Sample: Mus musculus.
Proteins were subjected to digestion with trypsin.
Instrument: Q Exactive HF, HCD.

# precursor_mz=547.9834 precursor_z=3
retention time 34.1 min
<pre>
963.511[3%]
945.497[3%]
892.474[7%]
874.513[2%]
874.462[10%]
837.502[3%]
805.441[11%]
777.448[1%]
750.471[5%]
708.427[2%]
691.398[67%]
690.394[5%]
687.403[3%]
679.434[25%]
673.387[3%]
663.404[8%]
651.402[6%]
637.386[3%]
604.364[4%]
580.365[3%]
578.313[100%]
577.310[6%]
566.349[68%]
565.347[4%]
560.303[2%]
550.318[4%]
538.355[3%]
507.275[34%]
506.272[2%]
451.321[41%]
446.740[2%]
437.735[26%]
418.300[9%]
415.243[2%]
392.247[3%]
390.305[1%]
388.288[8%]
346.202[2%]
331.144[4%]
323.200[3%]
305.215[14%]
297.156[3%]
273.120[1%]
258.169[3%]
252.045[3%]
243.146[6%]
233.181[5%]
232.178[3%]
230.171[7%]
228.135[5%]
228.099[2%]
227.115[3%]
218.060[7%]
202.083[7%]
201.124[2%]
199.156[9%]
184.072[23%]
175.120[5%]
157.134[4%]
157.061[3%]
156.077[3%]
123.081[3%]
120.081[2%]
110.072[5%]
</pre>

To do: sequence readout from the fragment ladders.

The precursor ion at m/z 547.9834 carries charge 3+, so its neutral mass is 1640.928 Da.

y ions read from the C-terminal end; the starting point is water plus a proton (19.018):
y1 451.321: +432.303 = K(+304.21)
y2 566.349: +115.028 = D
y3 679.434: +113.085 = L/I
y4 750.471: +71.037 = A
y5 837.502: +87.031 = S
What is left from the last y ion to MH+: 804.43 = an unassigned stretch

The b ions, taken from the N-terminus, build up from a proton (1.007):
b1 392.247: +391.240 = S with the terminal +304.21
b2 507.275: +115.028 = D
b3 578.313: +71.038 = A
b4 691.398: +113.085 = L/I
b5 805.441: +114.043 = N
b6 892.474: +87.033 = S
b7 963.511: +71.037 = A
From the last b ion up to MH+ less water: 660.41 = an unassigned stretch

Matched peptide: (tmtpro)-SDALNSAIDK(tmtpro). Calculated mass: 1640.923 Da. These steps cannot tell L from I.

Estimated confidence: 99%
Peak assignments:
ion	m/z
y1	451.321
y2	566.349
y3	679.434
y4	750.471
y5	837.502
b1	392.247
b2	507.275
b3	578.313
b4	691.398
b5	805.441
b6	892.474
b7	963.511
b3-H2O	560.303
b4-H2O	673.387
b6-H2O	874.462
b7-H2O	945.497
a3	550.318
a4	663.404
a5	777.448
internal NS-H2O	184.072
internal NS	202.083
internal LN	228.135
internal NSA	273.120
intact tag	305.215